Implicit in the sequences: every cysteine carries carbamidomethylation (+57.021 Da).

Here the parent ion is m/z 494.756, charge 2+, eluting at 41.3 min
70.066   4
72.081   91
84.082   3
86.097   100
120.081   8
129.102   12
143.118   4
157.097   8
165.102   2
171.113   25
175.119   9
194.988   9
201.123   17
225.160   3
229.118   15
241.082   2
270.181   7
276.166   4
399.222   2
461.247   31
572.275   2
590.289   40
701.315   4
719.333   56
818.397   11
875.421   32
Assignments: immonium L/I at 86.10, immonium V at 72.08, y6 at 719.33, y5 at 590.29, y8 at 875.42, y4 at 461.25, b2 at 171.11, internal VE-CO at 201.12, internal VE at 229.12, internal GV-CO at 129.10, y7 at 818.40, y1 at 175.12, internal GV at 157.10, b3 at 270.18, a2 at 143.12, y6-H2O at 701.32, y2 at 276.17, b4 at 399.22, y5-H2O at 572.28
Interpretation: LGVEEGQTR
How sure: almost certain, 99%
Close rivals: nothing close
Modified residues: none; Explained intensity: 94%; Backbone bonds with an ion: 7 of 8; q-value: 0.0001; Measured neutral mass: 987.497 Da

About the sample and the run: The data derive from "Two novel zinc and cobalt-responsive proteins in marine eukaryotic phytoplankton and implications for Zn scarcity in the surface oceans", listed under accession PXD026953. Conditions of this sample: organism: Thalassiosira pseudonana; strain: CCMP1335; material: whole cells; treatment: zinc added (no cobalt); time: log phase; medium: EDTA-buffered trace metal seawater medium. For digestion, trypsin was used. Recorded on Q Exactive.